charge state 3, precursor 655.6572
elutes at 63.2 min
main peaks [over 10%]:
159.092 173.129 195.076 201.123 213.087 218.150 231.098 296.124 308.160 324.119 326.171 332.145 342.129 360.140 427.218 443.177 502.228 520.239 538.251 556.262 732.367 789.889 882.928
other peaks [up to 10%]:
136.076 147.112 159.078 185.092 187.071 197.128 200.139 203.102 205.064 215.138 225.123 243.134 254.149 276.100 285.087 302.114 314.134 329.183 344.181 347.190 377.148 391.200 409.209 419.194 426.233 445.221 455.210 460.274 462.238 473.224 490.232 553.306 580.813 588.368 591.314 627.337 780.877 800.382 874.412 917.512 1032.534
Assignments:
| m/z | ion |
|---|---|
| 173.13 | a2+ |
| 159.09 | imm W |
| 218.15 | y2+ |
| 201.12 | b2+ |
| 502.23 | b4+ |
| 882.93 | y15++ |
| 789.89 | y14++ |
| 732.37 | y13++ |
| 1032.53 | y9+ |
| 347.19 | y3+ |
| 460.27 | y4+ |
| 329.18 | y3-H2O+ |
| 200.14 | y2-H2O+ |
| 874.41 | b15++ |
| 147.11 | y1+ |
| 917.51 | y8+ |
| 780.88 | y14-H2O++ |
| 588.37 | y5+ |
| 580.81 | y10++ |
Suggested sequence: SLWDSSEKDNSQKIEAK [99%]
Modified residues: none
Formula: C83H133N23O32
Theoretical neutral mass: 1963.9487 Da
Precursor mass error: +0.5 ppm
Bonds covered: 11 of 16
Source protein: Succinate dehydrogenase [ubiquinone] cytochrome b small subunit, mitochondrial (SDH4, P37298)
Protein's organism: Saccharomyces cerevisiae
Stretches of unproven order: S1-L2, S5-E7, N10-Q12

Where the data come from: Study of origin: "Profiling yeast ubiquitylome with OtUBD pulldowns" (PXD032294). The origin of the sample is Saccharomyces cerevisiae. Sample conditions: material: whole cell lysate, affinity pulldown eluate; medium: YPD; time: mid-exponential phase. Protease used: trypsin. Data acquired on Q Exactive.